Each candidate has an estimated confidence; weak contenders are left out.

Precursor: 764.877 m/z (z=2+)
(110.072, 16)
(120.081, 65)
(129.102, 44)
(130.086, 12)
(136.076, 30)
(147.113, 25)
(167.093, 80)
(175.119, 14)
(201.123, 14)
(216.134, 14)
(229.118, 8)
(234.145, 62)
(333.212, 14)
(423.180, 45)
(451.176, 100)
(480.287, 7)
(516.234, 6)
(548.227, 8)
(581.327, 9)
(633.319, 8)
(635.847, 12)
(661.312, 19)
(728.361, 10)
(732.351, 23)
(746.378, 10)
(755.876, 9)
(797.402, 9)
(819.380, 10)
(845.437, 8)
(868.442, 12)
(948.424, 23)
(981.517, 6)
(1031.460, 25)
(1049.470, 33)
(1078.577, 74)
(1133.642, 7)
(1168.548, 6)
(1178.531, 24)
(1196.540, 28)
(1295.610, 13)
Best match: unidentified
Observed mass: 1527.739 Da

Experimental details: The sample analysed here came from Mus musculus. The peptides come from proteins digested with trypsin.